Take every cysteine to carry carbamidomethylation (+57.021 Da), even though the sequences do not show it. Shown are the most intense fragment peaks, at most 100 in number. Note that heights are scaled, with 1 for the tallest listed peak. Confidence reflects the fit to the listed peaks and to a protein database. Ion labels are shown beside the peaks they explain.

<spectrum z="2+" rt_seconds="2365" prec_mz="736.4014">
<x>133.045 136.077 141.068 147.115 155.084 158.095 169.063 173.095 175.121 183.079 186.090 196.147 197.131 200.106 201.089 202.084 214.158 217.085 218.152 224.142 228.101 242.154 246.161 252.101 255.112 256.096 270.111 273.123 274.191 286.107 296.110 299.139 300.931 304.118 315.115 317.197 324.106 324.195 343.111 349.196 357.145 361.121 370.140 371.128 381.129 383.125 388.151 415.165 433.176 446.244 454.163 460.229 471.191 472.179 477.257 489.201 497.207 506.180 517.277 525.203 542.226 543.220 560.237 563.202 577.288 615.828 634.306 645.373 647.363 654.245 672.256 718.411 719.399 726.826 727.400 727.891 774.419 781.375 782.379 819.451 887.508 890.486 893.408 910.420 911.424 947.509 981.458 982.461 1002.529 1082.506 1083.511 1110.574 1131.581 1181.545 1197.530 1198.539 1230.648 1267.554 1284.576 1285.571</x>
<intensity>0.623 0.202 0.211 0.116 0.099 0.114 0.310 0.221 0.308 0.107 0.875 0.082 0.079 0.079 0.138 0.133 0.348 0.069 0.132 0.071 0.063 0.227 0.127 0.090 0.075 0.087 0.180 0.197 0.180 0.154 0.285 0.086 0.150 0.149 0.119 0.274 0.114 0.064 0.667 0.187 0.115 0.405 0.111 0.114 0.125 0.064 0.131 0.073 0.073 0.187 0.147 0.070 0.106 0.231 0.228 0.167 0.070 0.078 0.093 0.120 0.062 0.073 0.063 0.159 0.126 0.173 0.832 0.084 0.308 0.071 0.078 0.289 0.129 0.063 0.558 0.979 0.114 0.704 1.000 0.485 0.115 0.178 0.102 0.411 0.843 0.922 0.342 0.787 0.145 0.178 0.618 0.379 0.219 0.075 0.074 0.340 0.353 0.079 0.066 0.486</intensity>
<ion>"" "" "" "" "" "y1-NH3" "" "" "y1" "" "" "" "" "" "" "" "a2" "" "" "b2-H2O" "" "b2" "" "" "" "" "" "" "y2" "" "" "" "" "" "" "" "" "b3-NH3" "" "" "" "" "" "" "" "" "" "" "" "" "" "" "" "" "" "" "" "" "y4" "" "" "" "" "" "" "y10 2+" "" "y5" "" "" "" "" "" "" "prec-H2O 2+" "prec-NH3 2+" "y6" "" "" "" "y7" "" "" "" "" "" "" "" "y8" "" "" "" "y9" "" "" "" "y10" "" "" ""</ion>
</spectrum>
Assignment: QIVEDLEKNEVR, probability 99%
Modifications: none; Calculated monoisotopic mass: 1470.7678 Da; Bond coverage: 9 of 11; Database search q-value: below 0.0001; Protein: Polyribonucleotide nucleotidyltransferase (pnp, A0A7Z8CYB3); Precursor neutral mass: 1470.788 Da; Order not shown by the fragments: Q1-I2, N9-E10
Looks chimeric with: ANSDTAEFGMEAAR, 2+, precursor 735.33. Ions: b2 186.090, y2 246.161, b3 273.123, y3 317.197, b4 388.151, y4 446.244, b5 489.201, b6 560.237, y5 577.288, y6 634.306, y7 781.375, y8 910.420, y9 981.458, y10 1082.506, y11 1197.530, y12 1284.576

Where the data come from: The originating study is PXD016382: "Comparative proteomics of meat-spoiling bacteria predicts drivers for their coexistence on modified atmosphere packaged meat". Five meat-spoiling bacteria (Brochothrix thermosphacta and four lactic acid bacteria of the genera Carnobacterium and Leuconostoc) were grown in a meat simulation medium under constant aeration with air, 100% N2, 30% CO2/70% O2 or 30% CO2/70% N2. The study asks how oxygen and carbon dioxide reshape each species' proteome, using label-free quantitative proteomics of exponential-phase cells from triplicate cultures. Recorded for this sample: material: bacterial cells; medium: meat simulation medium; time: exponential growth phase. Proteolysis was carried out with trypsin. Spectra were recorded on Q Exactive HF-X using HCD fragmentation.